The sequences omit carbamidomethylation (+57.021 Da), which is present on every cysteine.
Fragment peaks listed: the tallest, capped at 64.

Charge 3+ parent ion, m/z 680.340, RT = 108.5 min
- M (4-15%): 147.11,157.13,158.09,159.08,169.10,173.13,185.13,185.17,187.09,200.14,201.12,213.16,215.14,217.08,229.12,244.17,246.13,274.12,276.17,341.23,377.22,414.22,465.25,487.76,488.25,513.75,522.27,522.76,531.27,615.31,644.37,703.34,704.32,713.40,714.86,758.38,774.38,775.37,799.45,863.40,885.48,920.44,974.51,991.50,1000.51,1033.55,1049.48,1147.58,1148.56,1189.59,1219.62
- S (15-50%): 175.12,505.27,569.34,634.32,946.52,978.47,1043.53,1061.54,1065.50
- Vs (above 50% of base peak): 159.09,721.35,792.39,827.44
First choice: ALRLDSGNFSWASEQTTR (confidence 0.99)
Modifications: none
Monoisotopic mass: 2037.9868 Da
Bond coverage: 13 of 17
Protein: Small ribosomal subunit protein eS8 (rps-8, P48156)
Protein's organism: Caenorhabditis elegans
Observed mass: 2037.998 Da
Peak labels:
| m/z | ion |
|---|---|
| 157.13 | a2 |
| 158.09 | y1-NH3 |
| 159.08 | internal AS |
| 159.09 | immonium W |
| 175.12 | y1 |
| 185.13 | b2 |
| 201.12 | internal LD-CO |
| 229.12 | internal LD |
| 246.13 | internal SW-CO |
| 274.12 | internal SW |
| 276.17 | y2 |
| 377.22 | y3 |
| 414.22 | b8²⁺ |
| 487.76 | b9²⁺ |
| 488.25 | y4-NH3 |
| 505.27 | y4 |
| 522.27 | b10-H2O²⁺ |
| 522.76 | b10-NH3²⁺ |
| 531.27 | b10²⁺ |
| 569.34 | b5 |
| 615.31 | b11-H2O²⁺ |
| 634.32 | y5 |
| 703.34 | b13²⁺ |
| 704.32 | y6-NH3 |
| 713.40 | b7 |
| 721.35 | y6 |
| 774.38 | y7-H2O |
| 792.39 | y7 |
| 799.45 | a8 |
| 827.44 | b8 |
| 946.52 | a9 |
| 974.51 | b9 |
| 978.47 | y8 |
| 1033.55 | a10 |
| 1043.53 | b10-H2O |
| 1061.54 | b10 |
| 1065.50 | y9 |

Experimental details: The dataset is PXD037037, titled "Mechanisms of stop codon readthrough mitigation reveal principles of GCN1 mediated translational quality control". Species listed for the study: Caenorhabditis elegans and Homo sapiens. Enzyme: trypsin. For these measurements the instrument was Q Exactive HF and fragmentation was done by HCD.